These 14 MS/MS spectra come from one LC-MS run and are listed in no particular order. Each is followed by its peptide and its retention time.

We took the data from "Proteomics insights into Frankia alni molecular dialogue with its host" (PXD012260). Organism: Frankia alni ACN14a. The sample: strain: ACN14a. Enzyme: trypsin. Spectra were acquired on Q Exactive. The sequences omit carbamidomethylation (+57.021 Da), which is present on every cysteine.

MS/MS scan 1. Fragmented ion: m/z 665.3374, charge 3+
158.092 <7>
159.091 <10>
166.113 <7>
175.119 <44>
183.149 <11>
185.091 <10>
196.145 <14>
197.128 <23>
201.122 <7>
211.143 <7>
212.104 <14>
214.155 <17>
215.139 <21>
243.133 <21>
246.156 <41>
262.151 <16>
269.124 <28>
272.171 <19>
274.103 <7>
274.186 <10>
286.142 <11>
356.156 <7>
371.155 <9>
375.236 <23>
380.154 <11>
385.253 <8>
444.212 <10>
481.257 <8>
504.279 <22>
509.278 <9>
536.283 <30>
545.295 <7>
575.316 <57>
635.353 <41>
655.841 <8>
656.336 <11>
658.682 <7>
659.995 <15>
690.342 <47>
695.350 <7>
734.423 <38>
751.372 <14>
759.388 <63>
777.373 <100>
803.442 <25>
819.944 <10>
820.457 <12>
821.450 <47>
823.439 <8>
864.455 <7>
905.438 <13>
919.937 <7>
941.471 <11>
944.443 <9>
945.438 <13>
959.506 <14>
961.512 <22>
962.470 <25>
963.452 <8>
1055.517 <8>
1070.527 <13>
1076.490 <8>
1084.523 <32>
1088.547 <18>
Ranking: {"GDLIHVVSPNGQSDAEISR": "secure"}
Peak labels: {"175.119": "y(1)+", "262.151": "y(2)+", "375.236": "y(3)+", "504.279": "y(4)+", "575.316": "y(5)+", "690.342": "y(6)+", "777.373": "y(7)+", "905.438": "y(8)+", "962.470": "y(9)+", "1076.490": "y(10)+", "286.142": "b(3)+", "536.283": "b(5)+", "635.353": "b(6)+", "734.423": "b(7)+", "821.450": "b(8)+", "545.295": "b(11)++", "158.092": "y(1)-NH3+", "444.212": "y(8)-H2O++", "944.443": "y(9)-H2O+", "945.438": "y(9)-NH3+", "803.442": "b(8)-H2O+", "185.091": "internal SP", "201.122": "internal IS", "212.104": "internal PN", "215.139": "internal EI-CO", "243.133": "internal EI", "269.124": "internal PNG", "274.103": "internal SDA", "356.156": "internal SPNG"}
RT: 38.6 min

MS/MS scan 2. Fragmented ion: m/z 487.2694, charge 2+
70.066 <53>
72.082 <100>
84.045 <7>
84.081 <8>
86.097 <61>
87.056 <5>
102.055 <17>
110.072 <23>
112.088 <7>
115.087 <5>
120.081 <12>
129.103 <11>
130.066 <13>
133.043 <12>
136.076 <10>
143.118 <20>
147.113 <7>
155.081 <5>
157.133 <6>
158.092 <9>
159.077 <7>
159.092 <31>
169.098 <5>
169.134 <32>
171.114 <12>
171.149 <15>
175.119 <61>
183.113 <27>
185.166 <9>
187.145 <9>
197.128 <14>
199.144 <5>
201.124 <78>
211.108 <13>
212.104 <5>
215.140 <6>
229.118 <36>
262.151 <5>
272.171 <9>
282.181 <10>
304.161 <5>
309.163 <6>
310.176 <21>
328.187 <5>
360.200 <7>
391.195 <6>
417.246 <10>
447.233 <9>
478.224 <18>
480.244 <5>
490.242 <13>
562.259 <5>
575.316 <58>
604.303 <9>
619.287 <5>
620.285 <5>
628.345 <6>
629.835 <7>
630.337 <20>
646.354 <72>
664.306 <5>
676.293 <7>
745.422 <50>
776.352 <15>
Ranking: {"EVVASALER": "secure"}
Peak labels: {"175.119": "y(1)+", "304.161": "y(2)+", "417.246": "y(3)+", "575.316": "y(5)+", "646.354": "y(6)+", "745.422": "y(7)+", "229.118": "b(2)+", "328.187": "b(3)+", "158.092": "y(1)-NH3+", "628.345": "y(6)-H2O+", "211.108": "b(2)-H2O+", "310.176": "b(3)-H2O+", "102.055": "a(1)+", "201.124": "a(2)+", "143.118": "internal VA-CO", "159.077": "internal AS", "171.114": "internal VA", "171.149": "internal VV-CO", "199.144": "internal VV", "72.082": "V immonium", "84.045": "E-H2O immonium", "86.097": "L/I immonium", "112.088": "R-NH3 immonium"}
Further peaks fit a co-eluting peptide: RAFDESSWSTDR, 3+, precursor 486.22. Ions: y(3)+ 391.195, y(4)+ 478.224, b(4)+ 490.242, b(5)+ 619.287, y(5)+ 664.306
RT: 28.8 min

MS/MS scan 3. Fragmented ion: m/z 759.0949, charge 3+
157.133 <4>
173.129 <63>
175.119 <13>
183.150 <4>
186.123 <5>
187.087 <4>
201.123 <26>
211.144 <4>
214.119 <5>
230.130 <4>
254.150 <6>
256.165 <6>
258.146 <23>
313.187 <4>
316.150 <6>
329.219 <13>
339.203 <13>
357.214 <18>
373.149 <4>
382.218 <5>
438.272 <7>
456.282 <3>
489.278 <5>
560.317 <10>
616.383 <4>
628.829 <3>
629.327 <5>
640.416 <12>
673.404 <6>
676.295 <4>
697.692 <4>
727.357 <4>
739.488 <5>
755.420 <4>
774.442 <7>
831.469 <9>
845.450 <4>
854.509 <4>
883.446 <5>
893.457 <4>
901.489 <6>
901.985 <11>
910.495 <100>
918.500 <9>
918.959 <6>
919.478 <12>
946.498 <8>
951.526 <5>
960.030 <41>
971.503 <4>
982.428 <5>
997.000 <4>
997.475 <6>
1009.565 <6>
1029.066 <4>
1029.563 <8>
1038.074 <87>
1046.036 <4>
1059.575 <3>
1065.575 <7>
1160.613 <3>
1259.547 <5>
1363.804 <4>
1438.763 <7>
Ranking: {"TVGVVPQRPYLFSGTIASNLR": "probable"}
Peak labels: {"175.119": "y(1)+", "489.278": "y(4)+", "560.317": "y(5)+", "673.404": "y(6)+", "774.442": "y(7)+", "831.469": "y(8)+", "918.500": "y(9)+", "1065.575": "y(10)+", "1438.763": "y(13)+", "910.495": "y(16)++", "960.030": "y(17)++", "1009.565": "y(18)++", "1038.074": "y(19)++", "201.123": "b(2)+", "258.146": "b(3)+", "357.214": "b(4)+", "456.282": "b(5)+", "901.985": "y(16)-NH3++", "1029.066": "y(19)-H2O++", "1029.563": "y(19)-NH3++", "339.203": "b(4)-H2O+", "438.272": "b(5)-H2O+", "173.129": "a(2)+", "329.219": "a(4)+", "256.165": "internal VGV", "382.218": "internal PQR", "755.420": "internal PQRPYL"}
Further peaks fit a co-eluting peptide: NVVIDQSYGAATITNDGVTIAR, 3+, precursor 760.06. Ions: b(2)+ 214.119, b(3)+ 313.187, y(6)+ 616.383, y(8)+ 845.450, y(9)+ 946.498, y(10)+ 1059.575
RT: 52.2 min

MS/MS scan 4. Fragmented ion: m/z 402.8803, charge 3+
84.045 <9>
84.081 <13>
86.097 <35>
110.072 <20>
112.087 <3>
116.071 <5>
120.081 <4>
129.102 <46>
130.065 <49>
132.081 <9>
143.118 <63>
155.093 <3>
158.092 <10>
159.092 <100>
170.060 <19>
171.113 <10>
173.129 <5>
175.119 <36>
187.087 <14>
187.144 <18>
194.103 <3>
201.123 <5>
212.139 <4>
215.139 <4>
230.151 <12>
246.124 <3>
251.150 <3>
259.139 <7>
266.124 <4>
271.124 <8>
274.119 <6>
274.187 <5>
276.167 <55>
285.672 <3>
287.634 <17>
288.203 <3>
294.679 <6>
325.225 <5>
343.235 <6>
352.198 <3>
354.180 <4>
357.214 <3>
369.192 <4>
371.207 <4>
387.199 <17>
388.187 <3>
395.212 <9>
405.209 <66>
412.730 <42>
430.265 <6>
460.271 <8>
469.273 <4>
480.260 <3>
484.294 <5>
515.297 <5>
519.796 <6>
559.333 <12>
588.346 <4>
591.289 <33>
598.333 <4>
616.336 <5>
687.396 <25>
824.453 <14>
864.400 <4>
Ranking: {"TKLSWWETR": "secure"}
Peak labels: {"175.119": "y(1)+", "276.167": "y(2)+", "405.209": "y(3)+", "591.289": "y(4)+", "864.400": "y(6)+", "230.151": "b(2)+", "343.235": "b(3)+", "430.265": "b(4)+", "158.092": "y(1)-NH3+", "259.139": "y(2)-NH3+", "387.199": "y(3)-H2O+", "388.187": "y(3)-NH3+", "194.103": "y(3)-H2O++", "287.634": "y(4)-NH3++", "212.139": "b(2)-H2O+", "325.225": "b(3)-H2O+", "598.333": "b(5)-H2O+", "173.129": "internal LS-CO", "201.123": "internal LS", "246.124": "internal SW-CO", "274.119": "internal SW", "515.297": "internal KLSW", "84.045": "E-H2O immonium", "84.081": "K-NH3 immonium", "86.097": "L/I immonium", "112.087": "R-NH3 immonium", "159.092": "W immonium"}
RT: 37.8 min

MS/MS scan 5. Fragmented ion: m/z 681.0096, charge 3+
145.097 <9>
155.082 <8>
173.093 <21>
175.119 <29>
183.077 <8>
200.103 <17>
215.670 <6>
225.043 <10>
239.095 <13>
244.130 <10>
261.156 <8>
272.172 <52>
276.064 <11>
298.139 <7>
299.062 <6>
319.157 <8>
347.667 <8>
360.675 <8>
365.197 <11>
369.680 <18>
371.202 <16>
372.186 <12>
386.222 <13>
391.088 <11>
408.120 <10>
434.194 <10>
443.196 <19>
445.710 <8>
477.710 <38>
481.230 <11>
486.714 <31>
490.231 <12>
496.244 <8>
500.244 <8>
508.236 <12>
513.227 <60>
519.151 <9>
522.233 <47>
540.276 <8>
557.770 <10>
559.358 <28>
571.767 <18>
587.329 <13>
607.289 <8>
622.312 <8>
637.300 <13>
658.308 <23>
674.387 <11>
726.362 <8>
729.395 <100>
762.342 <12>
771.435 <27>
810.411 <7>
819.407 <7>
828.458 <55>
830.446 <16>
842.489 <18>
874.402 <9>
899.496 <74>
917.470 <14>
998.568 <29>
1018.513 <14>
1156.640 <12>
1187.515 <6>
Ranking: {"RVDEHTM[+15.9949]SAVAGPDAVTLR": "secure"}
Peak labels: {"175.119": "y(1)+", "559.358": "y(5)+", "674.387": "y(6)+", "771.435": "y(7)+", "386.222": "y(7)++", "828.458": "y(8)+", "899.496": "y(9)+", "998.568": "y(10)+", "1156.640": "y(12)+", "371.202": "b(3)+", "500.244": "b(4)+", "637.300": "b(5)+", "319.157": "b(5)++", "369.680": "b(6)++", "443.196": "b(7)++", "486.714": "b(8)++", "522.233": "b(9)++", "571.767": "b(10)++", "607.289": "b(11)++", "360.675": "b(6)-H2O++", "434.194": "b(7)-H2O++", "477.710": "b(8)-H2O++", "513.227": "b(9)-H2O++", "155.082": "internal GP"}
RT: 27.1 min

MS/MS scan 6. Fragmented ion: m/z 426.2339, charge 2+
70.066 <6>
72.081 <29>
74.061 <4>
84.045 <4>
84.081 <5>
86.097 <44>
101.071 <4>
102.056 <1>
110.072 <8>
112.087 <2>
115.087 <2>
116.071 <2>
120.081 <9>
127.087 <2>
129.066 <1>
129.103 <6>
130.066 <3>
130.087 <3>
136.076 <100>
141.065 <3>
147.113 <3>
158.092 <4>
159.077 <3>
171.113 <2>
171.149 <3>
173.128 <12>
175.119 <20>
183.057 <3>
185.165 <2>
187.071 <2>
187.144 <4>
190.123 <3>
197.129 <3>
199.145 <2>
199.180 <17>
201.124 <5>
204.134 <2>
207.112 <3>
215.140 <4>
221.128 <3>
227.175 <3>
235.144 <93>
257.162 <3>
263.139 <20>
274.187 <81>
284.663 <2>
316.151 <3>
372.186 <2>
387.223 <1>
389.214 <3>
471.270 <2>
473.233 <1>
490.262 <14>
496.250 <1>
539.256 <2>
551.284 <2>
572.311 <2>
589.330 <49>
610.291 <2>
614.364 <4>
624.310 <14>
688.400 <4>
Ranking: {"YVVTDVR": "secure"}
Peak labels: {"175.119": "y(1)+", "274.187": "y(2)+", "389.214": "y(3)+", "490.262": "y(4)+", "589.330": "y(5)+", "688.400": "y(6)+", "263.139": "b(2)+", "158.092": "y(1)-NH3+", "257.162": "y(2)-NH3+", "372.186": "y(3)-NH3+", "473.233": "y(4)-NH3+", "235.144": "a(2)+", "171.149": "internal VV-CO", "173.128": "internal VT-CO", "199.145": "internal VV", "201.124": "internal VT", "316.151": "internal VTD", "72.081": "V immonium", "74.061": "T immonium", "112.087": "R-NH3 immonium", "136.076": "Y immonium"}
RT: 25.4 min

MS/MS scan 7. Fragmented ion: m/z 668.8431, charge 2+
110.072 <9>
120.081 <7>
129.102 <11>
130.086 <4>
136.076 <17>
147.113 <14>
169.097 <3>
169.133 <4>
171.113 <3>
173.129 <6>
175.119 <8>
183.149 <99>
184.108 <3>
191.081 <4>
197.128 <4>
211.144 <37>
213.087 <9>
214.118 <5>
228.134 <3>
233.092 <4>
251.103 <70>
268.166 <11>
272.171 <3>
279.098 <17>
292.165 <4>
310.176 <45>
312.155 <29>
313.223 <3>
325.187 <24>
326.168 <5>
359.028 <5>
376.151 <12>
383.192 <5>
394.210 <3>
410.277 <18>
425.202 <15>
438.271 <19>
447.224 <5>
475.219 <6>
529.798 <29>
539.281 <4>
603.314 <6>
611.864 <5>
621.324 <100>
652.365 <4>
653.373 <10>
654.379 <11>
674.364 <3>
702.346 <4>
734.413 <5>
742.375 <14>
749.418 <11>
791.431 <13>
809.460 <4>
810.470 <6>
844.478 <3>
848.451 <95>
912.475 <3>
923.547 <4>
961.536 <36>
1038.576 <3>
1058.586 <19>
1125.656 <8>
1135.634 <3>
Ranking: {"DYPLGGIPVDYK": "secure"}
Peak labels: {"147.113": "y(1)+", "310.176": "y(2)+", "425.202": "y(3)+", "621.324": "y(5)+", "734.413": "y(6)+", "791.431": "y(7)+", "848.451": "y(8)+", "961.536": "y(9)+", "1058.586": "y(10)+", "529.798": "y(10)++", "279.098": "b(2)+", "376.151": "b(3)+", "912.475": "b(9)+", "129.102": "y(1)-H2O+", "130.086": "y(1)-NH3+", "292.165": "y(2)-H2O+", "603.314": "y(5)-H2O+", "251.103": "a(2)+", "169.133": "internal PV-CO", "171.113": "internal LG", "183.149": "internal PL-CO", "197.128": "internal PV", "211.144": "internal PL", "228.134": "internal LGG", "268.166": "internal PLG", "312.155": "internal PVD", "325.187": "internal PLGG", "438.271": "internal PLGGI", "475.219": "internal PVDY", "136.076": "Y immonium"}
RT: 53.0 min

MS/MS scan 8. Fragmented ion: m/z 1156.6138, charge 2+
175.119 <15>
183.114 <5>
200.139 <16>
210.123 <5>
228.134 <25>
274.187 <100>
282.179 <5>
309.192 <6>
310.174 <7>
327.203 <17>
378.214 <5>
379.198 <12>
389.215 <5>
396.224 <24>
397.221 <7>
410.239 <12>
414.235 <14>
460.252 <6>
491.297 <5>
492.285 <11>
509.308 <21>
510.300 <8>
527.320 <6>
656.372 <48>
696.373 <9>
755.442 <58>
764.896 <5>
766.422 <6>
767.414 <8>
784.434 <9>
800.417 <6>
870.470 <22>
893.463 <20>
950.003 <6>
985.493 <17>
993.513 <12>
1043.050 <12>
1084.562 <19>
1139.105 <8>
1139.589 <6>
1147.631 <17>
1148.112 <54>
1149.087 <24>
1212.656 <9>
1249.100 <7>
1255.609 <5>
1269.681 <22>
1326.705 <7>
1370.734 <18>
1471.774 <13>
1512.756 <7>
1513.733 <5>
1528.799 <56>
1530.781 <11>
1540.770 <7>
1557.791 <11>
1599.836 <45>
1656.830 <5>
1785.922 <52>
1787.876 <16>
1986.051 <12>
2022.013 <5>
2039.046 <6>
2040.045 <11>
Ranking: {"QVVSIWAGTTGKVDDVPVADVR": "secure"}
Peak labels: {"175.119": "y(1)+", "274.187": "y(2)+", "389.215": "y(3)+", "460.252": "y(4)+", "656.372": "y(6)+", "755.442": "y(7)+", "870.470": "y(8)+", "985.493": "y(9)+", "1084.562": "y(10)+", "1212.656": "y(11)+", "1269.681": "y(12)+", "1370.734": "y(13)+", "1471.774": "y(14)+", "1528.799": "y(15)+", "764.896": "y(15)++", "1599.836": "y(16)+", "800.417": "y(16)++", "1785.922": "y(17)+", "893.463": "y(17)++", "950.003": "y(18)++", "993.513": "y(19)++", "1043.050": "y(20)++", "228.134": "b(2)+", "327.203": "b(3)+", "414.235": "b(4)+", "527.320": "b(5)+", "784.434": "b(7)+", "1557.791": "b(15)+", "2039.046": "b(20)+", "210.123": "b(2)-H2O+", "309.192": "b(3)-H2O+", "310.174": "b(3)-NH3+", "396.224": "b(4)-H2O+", "509.308": "b(5)-H2O+", "696.373": "b(6)-NH3+", "766.422": "b(7)-H2O+", "767.414": "b(7)-NH3+", "1540.770": "b(15)-NH3+", "2022.013": "b(20)-NH3+", "200.139": "a(2)+", "1148.112": "prec-NH3++", "2040.045": "b(20)+ 13C"}
RT: 50.7 min

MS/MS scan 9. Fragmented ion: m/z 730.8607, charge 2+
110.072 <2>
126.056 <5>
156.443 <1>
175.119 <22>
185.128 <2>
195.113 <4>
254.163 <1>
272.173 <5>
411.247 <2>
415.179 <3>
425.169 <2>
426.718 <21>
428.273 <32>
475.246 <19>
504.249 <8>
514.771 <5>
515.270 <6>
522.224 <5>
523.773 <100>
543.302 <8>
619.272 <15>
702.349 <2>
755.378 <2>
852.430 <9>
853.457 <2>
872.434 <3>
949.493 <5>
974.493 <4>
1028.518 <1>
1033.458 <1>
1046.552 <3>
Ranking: {"LADDPPPPDDPRR": "secure"}
Peak labels: {"175.119": "y(1)+", "428.273": "y(3)+", "543.302": "y(4)+", "755.378": "y(6)+", "852.430": "y(7)+", "426.718": "y(7)++", "949.493": "y(8)+", "475.246": "y(8)++", "1046.552": "y(9)+", "523.773": "y(9)++", "185.128": "b(2)+", "415.179": "b(4)+", "1033.458": "b(10)+", "411.247": "y(3)-NH3+", "1028.518": "y(9)-H2O+", "514.771": "y(9)-H2O++", "195.113": "internal PP", "254.163": "internal PR", "425.169": "internal DDPP", "504.249": "internal PPPPD", "619.272": "internal PPPPDD", "515.270": "y(9)-H2O++ 13C"}
RT: 18.9 min

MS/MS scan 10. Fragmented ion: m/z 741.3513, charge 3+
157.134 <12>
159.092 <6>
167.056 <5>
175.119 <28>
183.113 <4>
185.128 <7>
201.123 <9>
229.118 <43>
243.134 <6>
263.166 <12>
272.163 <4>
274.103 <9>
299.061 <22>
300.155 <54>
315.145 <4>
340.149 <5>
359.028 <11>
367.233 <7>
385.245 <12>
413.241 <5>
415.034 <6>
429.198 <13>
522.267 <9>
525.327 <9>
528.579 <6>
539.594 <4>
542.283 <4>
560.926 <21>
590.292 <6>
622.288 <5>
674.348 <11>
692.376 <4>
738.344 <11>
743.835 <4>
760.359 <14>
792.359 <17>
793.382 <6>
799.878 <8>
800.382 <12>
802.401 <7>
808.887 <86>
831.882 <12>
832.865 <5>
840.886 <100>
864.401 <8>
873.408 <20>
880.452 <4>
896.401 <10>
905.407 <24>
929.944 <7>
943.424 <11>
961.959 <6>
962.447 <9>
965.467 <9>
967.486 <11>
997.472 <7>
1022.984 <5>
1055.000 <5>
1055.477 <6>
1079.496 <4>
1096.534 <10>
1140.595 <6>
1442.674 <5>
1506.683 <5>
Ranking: {"LDAIEPPAGDRYADM[+15.9949]STIDR": "secure"}
Peak labels: {"175.119": "y(1)+", "738.344": "y(6)+", "622.288": "y(10)++", "743.835": "y(13)++", "792.359": "y(14)++", "840.886": "y(15)++", "905.407": "y(16)++", "961.959": "y(17)++", "997.472": "y(18)++", "229.118": "b(2)+", "300.155": "b(3)+", "413.241": "b(4)+", "542.283": "b(5)+", "674.348": "y(6)-CH4SO+", "590.292": "y(10)-CH4SO++", "760.359": "y(14)-CH4SO++", "808.887": "y(15)-CH4SO++", "831.882": "y(15)-H2O++", "873.408": "y(16)-CH4SO++", "896.401": "y(16)-H2O++", "965.467": "y(18)-CH4SO++", "201.123": "a(2)+", "272.163": "a(3)+", "385.245": "a(4)+", "157.134": "internal AI-CO", "185.128": "internal AI", "243.134": "internal IE", "429.198": "internal DAIE"}
RT: 37.2 min

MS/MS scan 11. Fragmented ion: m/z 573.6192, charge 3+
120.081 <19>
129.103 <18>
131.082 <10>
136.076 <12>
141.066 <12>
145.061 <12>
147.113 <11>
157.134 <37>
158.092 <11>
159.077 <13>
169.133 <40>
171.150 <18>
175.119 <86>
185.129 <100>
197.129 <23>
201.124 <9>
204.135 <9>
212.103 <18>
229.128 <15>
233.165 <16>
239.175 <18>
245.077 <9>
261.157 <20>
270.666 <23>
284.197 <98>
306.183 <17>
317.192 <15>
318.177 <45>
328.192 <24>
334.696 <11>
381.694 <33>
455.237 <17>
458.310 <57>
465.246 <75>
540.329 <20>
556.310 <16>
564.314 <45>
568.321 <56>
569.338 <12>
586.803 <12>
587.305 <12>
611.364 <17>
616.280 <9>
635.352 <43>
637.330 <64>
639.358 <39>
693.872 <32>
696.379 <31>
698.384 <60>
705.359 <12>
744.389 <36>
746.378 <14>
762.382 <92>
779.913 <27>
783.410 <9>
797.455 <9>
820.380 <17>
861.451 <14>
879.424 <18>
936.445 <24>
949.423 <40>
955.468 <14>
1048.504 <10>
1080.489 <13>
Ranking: {"SRGPGLAGSGDEAVFGGGK": "secure"}
Peak labels: {"147.113": "y(1)+", "204.135": "y(2)+", "261.157": "y(3)+", "131.082": "y(3)++", "318.177": "y(4)+", "465.246": "y(5)+", "564.314": "y(6)+", "635.352": "y(7)+", "879.424": "y(9)+", "936.445": "y(10)+", "1080.489": "y(12)+", "455.237": "b(5)+", "568.321": "b(6)+", "639.358": "b(7)+", "696.379": "b(8)+", "783.410": "b(9)+", "955.468": "b(11)+", "129.103": "y(1)-H2O+", "746.378": "y(8)-H2O+", "540.329": "a(6)+", "611.364": "a(7)+", "212.103": "internal GPG", "120.081": "F immonium"}
RT: 31.4 min

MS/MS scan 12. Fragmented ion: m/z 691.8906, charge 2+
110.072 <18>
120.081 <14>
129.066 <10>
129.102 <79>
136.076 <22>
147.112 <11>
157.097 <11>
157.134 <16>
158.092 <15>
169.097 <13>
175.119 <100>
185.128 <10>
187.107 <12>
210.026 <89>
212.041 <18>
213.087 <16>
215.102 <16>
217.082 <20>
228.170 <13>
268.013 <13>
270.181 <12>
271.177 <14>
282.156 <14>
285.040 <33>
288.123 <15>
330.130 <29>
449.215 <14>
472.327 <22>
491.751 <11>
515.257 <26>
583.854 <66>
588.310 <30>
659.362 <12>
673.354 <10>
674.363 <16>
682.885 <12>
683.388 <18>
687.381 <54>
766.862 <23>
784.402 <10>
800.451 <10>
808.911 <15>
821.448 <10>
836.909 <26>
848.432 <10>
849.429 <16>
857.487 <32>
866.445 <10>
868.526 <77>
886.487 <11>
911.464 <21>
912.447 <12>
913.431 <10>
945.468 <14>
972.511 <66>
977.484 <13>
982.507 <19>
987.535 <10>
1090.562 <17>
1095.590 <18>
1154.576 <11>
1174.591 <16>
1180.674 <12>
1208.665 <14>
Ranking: {"SEAARPAVEALLR": "secure"}
Peak labels: {"175.119": "y(1)+", "472.327": "y(4)+", "868.526": "y(8)+", "583.854": "y(11)++", "217.082": "b(2)+", "288.123": "b(3)+", "515.257": "b(5)+", "911.464": "b(9)+", "982.507": "b(10)+", "491.751": "b(10)++", "1095.590": "b(11)+", "1208.665": "b(12)+", "158.092": "y(1)-NH3+", "271.177": "y(2)-NH3+", "1180.674": "a(12)+", "682.885": "prec-H2O++", "683.388": "prec-NH3++"}
RT: 37.2 min

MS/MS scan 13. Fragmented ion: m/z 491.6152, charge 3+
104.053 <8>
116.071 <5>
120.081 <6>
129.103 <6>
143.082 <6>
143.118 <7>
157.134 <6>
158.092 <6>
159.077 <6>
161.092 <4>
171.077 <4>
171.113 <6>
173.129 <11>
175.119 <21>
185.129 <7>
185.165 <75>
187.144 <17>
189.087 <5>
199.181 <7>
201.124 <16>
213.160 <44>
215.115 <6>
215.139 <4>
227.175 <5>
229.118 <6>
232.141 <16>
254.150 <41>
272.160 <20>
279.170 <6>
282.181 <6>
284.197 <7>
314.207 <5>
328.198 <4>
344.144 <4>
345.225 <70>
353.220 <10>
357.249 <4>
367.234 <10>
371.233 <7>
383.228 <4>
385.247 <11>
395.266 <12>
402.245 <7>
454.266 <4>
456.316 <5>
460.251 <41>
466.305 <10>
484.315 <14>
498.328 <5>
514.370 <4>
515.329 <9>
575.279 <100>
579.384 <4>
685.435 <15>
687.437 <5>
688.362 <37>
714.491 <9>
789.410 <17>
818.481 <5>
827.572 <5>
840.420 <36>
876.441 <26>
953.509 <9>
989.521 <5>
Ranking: {"VLASLLSTLDDIGR": "secure"}
Peak labels: {"175.119": "y(1)+", "232.141": "y(2)+", "345.225": "y(3)+", "460.251": "y(4)+", "575.279": "y(5)+", "688.362": "y(6)+", "789.410": "y(7)+", "876.441": "y(8)+", "989.521": "y(9)+", "213.160": "b(2)+", "284.197": "b(3)+", "371.233": "b(4)+", "484.315": "b(5)+", "158.092": "y(1)-NH3+", "215.115": "y(2)-NH3+", "328.198": "y(3)-NH3+", "353.220": "b(4)-H2O+", "466.305": "b(5)-H2O+", "579.384": "b(6)-H2O+", "185.165": "a(2)+", "456.316": "a(5)+", "143.118": "internal IG-CO", "157.134": "internal LA-CO", "159.077": "internal AS", "161.092": "internal ST-CO", "171.077": "internal ST-H2O", "171.113": "internal IG", "173.129": "internal SL-CO", "185.129": "internal LA", "187.144": "internal TL-CO", "189.087": "internal ST", "199.181": "internal LL-CO", "201.124": "internal SL", "215.139": "internal TL", "227.175": "internal LL", "229.118": "internal LD", "254.150": "internal LAS-H2O", "272.160": "internal LAS", "314.207": "internal SLL", "344.144": "internal LDD", "385.247": "internal LASL"}
RT: 58.9 min

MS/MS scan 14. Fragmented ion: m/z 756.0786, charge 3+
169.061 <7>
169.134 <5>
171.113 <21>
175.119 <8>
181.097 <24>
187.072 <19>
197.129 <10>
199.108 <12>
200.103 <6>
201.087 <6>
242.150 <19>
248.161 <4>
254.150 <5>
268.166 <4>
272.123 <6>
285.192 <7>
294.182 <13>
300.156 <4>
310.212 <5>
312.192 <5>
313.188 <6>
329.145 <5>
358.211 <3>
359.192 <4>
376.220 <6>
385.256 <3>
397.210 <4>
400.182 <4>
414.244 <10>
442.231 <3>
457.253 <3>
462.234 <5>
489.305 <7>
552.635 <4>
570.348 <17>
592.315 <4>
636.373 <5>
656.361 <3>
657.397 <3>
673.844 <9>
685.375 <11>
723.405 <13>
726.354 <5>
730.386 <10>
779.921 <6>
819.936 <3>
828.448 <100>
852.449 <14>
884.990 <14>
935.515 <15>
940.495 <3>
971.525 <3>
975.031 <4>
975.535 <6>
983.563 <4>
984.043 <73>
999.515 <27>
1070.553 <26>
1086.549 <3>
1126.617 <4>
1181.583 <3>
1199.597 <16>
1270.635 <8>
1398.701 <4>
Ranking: {"EGIPTLPVLYALQADDRPAAR": "secure"}
Peak labels: {"175.119": "y(1)+", "414.244": "y(4)+", "570.348": "y(5)+", "685.375": "y(6)+", "592.315": "y(11)++", "673.844": "y(12)++", "730.386": "y(13)++", "779.921": "y(14)++", "828.448": "y(15)++", "884.990": "y(16)++", "935.515": "y(17)++", "984.043": "y(18)++", "656.361": "y(18)+++", "187.072": "b(2)+", "300.156": "b(3)+", "397.210": "b(4)+", "819.936": "y(15)-NH3++", "975.031": "y(18)-H2O++", "169.061": "b(2)-H2O+", "169.134": "internal PV-CO", "181.097": "internal PT-H2O", "197.129": "internal PV", "199.108": "internal PT", "200.103": "internal QA", "268.166": "internal GIP", "294.182": "internal IPT-H2O", "310.212": "internal LPV", "312.192": "internal IPT", "657.397": "internal PVLYAL", "975.535": "y(18)-H2O++ 13C"}
Further peaks fit a co-eluting peptide: LGAAEAFESFLQTK, 2+, precursor 756.39. Ions: b(2)+ 171.113, b(3)+ 242.150, y(2)+ 248.161, b(4)+ 313.188, y(3)+ 376.220, b(5)+ 442.231, y(4)+ 489.305, y(5)+ 636.373, y(6)+ 723.405, y(7)+ 852.449, y(8)+ 999.515, y(9)+ 1070.553, y(10)+ 1199.597, y(11)+ 1270.635, y(13)+ 1398.701
RT: 56.9 min